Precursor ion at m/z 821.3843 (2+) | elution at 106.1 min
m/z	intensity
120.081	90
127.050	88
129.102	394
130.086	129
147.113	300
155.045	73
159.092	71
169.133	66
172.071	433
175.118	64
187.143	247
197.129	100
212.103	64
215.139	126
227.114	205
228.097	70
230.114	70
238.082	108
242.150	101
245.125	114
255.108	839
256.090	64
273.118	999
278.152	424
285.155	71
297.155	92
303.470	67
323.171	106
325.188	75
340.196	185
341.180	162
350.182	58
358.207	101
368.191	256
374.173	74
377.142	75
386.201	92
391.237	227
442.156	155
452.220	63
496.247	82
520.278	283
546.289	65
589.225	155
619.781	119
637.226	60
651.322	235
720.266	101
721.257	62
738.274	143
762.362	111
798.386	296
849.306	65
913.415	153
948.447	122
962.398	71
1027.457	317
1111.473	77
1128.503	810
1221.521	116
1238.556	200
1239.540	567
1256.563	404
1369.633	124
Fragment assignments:
m/z 147.113: y1 +K
m/z 278.152: y2 +M
m/z 391.237: y3 +I
m/z 520.278: y4 +E
m/z 651.322: y5 +M
m/z 798.386: y6 +F
m/z 913.415: y7 +D
m/z 1027.457: y8 +N
m/z 1128.503: y9 +T
m/z 1256.563: y10 +Q
m/z 1369.633: y11 +L
m/z 172.071: b2 +GN
m/z 273.118: b3 +T
m/z 386.201: b4 +L
m/z 129.102: y1-18
m/z 130.086: y1-17
m/z 1111.473: y9-17
m/z 1238.556: y10-18
m/z 1239.540: y10-17
m/z 619.781: y10-18^2+
m/z 155.045: b2-17
m/z 255.108: b3-18
m/z 256.090: b3-17
m/z 368.191: b4-18
m/z 496.247: b5-18
m/z 245.125: a3
m/z 358.207: a4
m/z 187.143: int(TL-28)
m/z 197.129: int(TL-18)
m/z 212.103: int(QT-18)
m/z 215.139: int(TL)
m/z 230.114: int(QT)
m/z 242.150: int(LQ)
m/z 374.173: int(MEI)
m/z 377.142: int(NDF)
m/z 120.081: immonium F
Likeliest peptide: GNTLQTNDFMEIMK
Chance of being right: 0.99
Mods: none
Precursor mass error: +0.1 ppm
Intensity explained: 77%
Bonds covered: 12 of 13
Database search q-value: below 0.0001
Protein match: Dehydrogenase (BATR1942_00615, A0ABM5LTB2)
Protein's organism: Bacillus atrophaeus
Precursor neutral mass: 1640.754 Da
Order not fixed by the main ion series: G1-N2

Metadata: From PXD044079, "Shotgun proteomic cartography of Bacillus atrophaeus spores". Sample origin: Bacillus atrophaeus ATCC 9372. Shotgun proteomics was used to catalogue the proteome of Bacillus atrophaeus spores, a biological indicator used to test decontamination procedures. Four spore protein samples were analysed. Experimental condition: strain: ATCC 9372; material: spores; extract: SDS-PAGE single band, trypsin digest. Cleavage enzyme: trypsin. Acquisition was done on Q Exactive HF.